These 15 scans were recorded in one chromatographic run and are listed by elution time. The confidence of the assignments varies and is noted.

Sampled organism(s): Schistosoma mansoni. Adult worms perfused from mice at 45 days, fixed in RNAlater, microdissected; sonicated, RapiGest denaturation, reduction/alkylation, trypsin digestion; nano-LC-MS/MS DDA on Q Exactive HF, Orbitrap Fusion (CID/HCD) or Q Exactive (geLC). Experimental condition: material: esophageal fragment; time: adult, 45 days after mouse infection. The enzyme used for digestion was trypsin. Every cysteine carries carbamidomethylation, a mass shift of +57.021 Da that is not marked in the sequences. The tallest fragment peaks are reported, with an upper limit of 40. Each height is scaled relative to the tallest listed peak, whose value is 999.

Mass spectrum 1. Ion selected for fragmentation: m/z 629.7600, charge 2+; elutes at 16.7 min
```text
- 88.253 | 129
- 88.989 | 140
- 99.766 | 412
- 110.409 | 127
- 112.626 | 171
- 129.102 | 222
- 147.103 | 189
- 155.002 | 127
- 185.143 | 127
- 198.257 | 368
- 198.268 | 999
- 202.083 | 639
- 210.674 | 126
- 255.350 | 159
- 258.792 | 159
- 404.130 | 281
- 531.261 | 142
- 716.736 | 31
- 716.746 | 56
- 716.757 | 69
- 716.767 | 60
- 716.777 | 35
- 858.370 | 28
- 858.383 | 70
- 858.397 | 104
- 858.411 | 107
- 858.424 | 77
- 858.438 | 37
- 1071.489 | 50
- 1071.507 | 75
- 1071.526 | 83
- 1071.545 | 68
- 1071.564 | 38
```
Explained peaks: none made
Proposed peptides: no confident match

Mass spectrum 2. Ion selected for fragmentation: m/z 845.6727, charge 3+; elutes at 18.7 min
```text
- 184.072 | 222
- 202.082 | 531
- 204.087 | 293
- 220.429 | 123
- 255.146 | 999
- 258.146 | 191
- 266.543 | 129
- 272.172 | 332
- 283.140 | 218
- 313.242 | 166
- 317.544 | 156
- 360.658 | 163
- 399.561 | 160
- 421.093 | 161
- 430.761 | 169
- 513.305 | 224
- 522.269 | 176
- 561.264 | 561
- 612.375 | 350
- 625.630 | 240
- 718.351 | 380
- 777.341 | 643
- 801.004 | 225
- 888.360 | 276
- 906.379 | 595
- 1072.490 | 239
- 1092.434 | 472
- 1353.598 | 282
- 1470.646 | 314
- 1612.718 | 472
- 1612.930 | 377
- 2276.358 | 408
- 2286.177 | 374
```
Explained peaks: 561.264 is y5+; 777.341 is y7+; 906.379 is y8+; 1092.434 is y10+; 888.360 is y16++; 202.082 is b3+; 258.146 is y2-H2O+; 184.072 is b3-H2O+; 283.140 is b4-H2O+
Proposed peptides:
1. GGSVTDGDAHEDTSNGEETDNGNEK - fairly high, 90%
Modifications: none | Matched intensity: 35% | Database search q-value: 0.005

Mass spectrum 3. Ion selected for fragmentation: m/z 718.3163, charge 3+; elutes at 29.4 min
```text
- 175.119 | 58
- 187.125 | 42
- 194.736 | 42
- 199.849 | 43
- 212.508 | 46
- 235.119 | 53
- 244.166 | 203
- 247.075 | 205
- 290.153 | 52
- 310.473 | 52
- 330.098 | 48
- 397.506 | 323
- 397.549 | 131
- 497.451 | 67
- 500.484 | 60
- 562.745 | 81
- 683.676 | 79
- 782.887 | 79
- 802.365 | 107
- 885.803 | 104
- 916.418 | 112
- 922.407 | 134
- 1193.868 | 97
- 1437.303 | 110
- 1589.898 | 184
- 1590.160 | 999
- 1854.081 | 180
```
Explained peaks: 244.166 is y2+; 802.365 is y7+; 916.418 is y8+; 247.075 is b2+; 922.407 is b8+; 235.119 is y4-H2O++
Proposed peptides:
1. MDIPHDVNNSNNSNNNEPK - fairly high, 90%
Modifications: none | Matched intensity: 22% | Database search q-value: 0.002

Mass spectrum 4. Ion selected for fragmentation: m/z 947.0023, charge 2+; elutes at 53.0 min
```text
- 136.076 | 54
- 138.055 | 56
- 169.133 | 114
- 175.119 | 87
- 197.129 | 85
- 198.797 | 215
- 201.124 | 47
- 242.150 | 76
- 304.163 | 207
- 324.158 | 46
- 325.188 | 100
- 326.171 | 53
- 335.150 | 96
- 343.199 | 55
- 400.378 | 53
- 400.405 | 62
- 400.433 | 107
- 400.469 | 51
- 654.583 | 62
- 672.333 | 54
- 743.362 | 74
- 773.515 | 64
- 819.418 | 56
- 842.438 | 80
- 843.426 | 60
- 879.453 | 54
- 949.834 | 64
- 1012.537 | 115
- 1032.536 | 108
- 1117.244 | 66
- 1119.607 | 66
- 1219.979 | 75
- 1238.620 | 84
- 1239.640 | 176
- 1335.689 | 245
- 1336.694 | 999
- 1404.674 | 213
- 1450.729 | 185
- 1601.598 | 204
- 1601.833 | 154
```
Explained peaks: none made
Proposed peptides: none found

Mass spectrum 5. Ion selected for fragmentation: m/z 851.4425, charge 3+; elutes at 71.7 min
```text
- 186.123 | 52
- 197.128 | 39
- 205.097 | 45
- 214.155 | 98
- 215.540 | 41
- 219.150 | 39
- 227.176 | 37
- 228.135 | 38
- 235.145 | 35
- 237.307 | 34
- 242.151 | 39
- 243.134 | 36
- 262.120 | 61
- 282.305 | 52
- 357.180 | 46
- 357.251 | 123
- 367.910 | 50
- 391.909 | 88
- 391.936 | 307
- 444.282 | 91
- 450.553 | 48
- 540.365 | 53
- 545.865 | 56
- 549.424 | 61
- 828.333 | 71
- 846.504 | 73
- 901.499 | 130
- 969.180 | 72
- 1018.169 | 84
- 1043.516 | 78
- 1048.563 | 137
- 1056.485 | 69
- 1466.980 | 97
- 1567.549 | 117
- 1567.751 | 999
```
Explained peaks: 357.251 is y3+; 444.282 is y4+; 901.499 is y8+; 1048.563 is y9+; 242.151 is b2+; 214.155 is a2+
Proposed peptides:
1. QIFVYNLENGPTQFSQLESPLK - low, 60%

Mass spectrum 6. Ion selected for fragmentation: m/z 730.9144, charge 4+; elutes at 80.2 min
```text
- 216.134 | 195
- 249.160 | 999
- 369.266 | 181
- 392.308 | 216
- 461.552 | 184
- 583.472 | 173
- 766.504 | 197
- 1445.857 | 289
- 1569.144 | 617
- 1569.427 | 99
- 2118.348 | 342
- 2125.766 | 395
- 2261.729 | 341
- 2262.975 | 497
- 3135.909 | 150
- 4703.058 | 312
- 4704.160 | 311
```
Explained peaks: none made
Proposed peptides: unknown

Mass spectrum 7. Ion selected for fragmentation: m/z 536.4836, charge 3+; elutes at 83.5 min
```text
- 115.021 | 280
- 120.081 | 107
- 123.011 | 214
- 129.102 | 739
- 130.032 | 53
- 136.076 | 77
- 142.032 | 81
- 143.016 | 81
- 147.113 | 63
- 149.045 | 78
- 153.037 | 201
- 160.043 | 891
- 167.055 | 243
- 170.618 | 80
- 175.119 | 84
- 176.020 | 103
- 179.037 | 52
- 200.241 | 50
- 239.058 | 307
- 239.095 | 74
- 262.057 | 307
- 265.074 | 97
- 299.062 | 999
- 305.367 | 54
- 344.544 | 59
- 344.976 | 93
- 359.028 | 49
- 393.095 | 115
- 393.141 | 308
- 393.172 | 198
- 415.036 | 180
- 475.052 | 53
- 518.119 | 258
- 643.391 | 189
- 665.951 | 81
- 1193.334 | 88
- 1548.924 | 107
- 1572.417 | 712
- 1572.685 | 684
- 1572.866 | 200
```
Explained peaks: none made
Proposed peptides: unknown

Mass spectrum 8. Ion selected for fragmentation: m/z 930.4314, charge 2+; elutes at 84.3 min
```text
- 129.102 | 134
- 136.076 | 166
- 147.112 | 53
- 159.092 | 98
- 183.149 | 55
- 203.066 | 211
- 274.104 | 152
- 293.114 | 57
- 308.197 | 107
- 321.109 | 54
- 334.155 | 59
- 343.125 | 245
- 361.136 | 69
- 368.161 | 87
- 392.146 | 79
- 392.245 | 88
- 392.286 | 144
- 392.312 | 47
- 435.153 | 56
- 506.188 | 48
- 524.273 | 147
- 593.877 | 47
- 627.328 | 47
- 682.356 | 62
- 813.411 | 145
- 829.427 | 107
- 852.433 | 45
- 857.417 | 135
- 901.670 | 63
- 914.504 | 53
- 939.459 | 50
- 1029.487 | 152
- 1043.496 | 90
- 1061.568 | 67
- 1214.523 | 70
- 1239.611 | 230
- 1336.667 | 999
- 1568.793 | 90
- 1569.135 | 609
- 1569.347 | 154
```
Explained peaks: none made
Proposed peptides: none found

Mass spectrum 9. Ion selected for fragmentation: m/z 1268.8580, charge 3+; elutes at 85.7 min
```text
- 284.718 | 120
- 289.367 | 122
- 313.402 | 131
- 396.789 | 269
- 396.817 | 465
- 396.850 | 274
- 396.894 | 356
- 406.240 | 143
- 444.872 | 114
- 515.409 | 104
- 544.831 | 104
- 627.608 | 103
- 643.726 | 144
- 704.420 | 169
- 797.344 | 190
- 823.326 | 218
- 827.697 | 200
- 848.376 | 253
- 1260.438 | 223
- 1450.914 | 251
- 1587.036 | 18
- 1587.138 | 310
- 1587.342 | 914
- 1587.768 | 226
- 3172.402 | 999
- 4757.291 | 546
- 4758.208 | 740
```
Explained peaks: none made
Proposed peptides: not identified

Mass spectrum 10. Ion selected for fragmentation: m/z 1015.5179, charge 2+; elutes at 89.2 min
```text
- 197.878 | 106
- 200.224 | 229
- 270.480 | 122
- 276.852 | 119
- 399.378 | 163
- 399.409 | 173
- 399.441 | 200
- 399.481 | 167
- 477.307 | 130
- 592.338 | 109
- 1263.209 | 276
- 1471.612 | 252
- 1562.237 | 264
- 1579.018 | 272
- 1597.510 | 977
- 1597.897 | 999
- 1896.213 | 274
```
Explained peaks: none made
Proposed peptides: no peptide assigned

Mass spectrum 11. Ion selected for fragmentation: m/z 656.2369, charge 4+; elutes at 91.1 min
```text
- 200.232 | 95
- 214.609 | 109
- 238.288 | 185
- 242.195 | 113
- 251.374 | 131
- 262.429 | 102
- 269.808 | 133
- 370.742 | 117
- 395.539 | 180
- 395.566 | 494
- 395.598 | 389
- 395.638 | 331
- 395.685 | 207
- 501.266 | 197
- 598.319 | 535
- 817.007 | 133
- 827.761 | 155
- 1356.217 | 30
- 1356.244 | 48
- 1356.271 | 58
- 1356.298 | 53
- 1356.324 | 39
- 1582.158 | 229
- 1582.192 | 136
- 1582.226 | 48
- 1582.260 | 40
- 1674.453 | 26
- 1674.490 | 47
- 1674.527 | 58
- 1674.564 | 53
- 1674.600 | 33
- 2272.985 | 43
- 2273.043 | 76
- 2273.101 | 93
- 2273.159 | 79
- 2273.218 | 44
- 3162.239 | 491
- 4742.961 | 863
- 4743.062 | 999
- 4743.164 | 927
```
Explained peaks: none made
Proposed peptides: no confident match

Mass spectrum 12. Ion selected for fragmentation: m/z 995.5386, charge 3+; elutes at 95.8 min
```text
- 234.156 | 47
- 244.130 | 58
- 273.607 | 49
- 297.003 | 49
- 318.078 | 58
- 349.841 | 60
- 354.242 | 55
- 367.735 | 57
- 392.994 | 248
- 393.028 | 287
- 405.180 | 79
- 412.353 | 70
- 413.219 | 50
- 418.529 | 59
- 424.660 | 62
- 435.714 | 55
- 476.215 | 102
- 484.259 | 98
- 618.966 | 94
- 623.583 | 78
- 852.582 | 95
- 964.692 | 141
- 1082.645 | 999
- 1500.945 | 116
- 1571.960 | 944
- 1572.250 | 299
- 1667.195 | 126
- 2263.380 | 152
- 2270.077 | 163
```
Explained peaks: none made
Proposed peptides: unidentified

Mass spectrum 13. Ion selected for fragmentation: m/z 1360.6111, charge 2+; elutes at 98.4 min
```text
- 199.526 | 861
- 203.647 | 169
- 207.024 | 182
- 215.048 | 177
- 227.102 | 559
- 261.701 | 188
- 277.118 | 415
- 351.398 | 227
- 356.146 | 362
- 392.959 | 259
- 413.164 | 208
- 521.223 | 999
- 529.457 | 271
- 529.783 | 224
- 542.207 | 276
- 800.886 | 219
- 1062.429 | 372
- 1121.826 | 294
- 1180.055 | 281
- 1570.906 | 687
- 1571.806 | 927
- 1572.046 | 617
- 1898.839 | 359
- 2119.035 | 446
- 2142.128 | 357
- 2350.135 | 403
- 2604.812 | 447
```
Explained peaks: none made
Proposed peptides: no reliable match

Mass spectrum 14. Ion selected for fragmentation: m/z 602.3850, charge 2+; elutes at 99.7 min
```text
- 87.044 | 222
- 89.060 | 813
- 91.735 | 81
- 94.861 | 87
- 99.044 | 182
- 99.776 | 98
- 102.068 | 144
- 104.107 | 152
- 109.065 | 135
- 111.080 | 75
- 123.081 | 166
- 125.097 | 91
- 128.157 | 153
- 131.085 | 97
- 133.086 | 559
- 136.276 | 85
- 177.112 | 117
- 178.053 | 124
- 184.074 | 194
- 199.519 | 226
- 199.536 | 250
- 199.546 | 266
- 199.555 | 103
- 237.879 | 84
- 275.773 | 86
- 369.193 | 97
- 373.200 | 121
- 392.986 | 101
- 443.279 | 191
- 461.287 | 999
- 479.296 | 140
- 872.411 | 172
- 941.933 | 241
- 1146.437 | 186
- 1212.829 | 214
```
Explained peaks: none made
Proposed peptides: unidentified

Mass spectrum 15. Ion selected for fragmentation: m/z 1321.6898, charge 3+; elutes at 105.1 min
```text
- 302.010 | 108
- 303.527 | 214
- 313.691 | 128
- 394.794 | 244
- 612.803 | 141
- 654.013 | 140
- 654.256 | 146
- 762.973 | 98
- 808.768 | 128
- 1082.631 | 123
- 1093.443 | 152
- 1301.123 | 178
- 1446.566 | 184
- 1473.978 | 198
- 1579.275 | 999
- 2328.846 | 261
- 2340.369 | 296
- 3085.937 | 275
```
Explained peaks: none made
Proposed peptides: no confident match